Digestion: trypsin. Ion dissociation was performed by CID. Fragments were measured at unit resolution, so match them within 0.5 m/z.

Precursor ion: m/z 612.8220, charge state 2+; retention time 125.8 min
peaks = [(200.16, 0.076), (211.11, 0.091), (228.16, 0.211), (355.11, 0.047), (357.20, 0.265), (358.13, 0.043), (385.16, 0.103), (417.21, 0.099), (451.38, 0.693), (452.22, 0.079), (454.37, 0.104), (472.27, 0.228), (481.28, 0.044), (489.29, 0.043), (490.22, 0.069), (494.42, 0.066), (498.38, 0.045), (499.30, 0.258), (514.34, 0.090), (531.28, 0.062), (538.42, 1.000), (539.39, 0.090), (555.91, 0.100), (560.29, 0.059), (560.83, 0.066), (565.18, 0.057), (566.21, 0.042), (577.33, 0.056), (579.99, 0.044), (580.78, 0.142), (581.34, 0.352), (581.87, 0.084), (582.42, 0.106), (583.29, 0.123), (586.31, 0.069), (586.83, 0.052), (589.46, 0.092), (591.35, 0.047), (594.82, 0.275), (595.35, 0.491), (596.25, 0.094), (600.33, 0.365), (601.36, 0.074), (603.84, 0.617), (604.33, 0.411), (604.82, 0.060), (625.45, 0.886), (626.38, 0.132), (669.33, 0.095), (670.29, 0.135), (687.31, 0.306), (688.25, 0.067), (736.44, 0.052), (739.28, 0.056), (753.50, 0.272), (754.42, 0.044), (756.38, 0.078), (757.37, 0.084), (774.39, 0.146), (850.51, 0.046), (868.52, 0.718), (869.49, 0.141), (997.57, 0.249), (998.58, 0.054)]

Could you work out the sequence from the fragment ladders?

Precursor (2+) at m/z 612.8220: neutral mass 1223.629 Da.

The y ions, taken from the C-terminus, build up from water plus a proton (19.018):
y1 451.38: +432.36 = K(+304.21)
y2 538.42: +87.04 = S
y3 625.45: +87.03 = S
y4 753.50: +128.05 = Q
y5 868.52: +115.02 = D
y6 997.57: +129.05 = E
Gap between the last y ion and the whole peptide (MH+): 227.07 = possibly A + R, or L/I + N, or Q + V

Reading the b ions from the N-terminus, with a proton (1.007) as the start:
b2 228.16: +227.15 = possibly A + R, or L/I + N, or Q + V
b3 357.20: +129.04 = E
b4 472.27: +115.07 = D
b5 600.33: +128.06 = Q
b6 687.31: +86.98 = S
b7 774.39: +87.08 = S
The last b ion falls 432.24 short of MH+ minus water, which corresponds to K(+304.21)

Together the steps give (227.15 Da)EDQSSK[TMTpro], with each open stretch written as its mass.

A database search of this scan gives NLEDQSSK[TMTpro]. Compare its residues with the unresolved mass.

227.15 = NL (calculated 227.127)
Total: 1223.632 Da calculated, 1223.629 Da from the precursor.

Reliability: 99%
Annotated peaks: 200.16 a2 | 211.11 b2-NH3 | 228.16 b2 | 357.20 b3 | 358.13 b3 13C | 451.38 y1 | 452.22 y1 13C | 472.27 b4 | 499.30 y6++ | 538.42 y2 | 539.39 y2 13C | 555.91 y7++ | 583.29 b5-NH3 | 600.33 b5 | 601.36 b5 13C | 603.84 p-H2O++ | 625.45 y3 | 626.38 y3 13C | 669.33 b6-H2O | 670.29 b6-NH3 | 687.31 b6 | 688.25 b6 13C | 736.44 y4-NH3 | 753.50 y4 | 754.42 y4 13C | 756.38 b7-H2O | 757.37 b7-NH3 | 774.39 b7 | 850.51 y5-H2O | 868.52 y5 | 869.49 y5 13C | 997.57 y6 | 998.58 y6 13C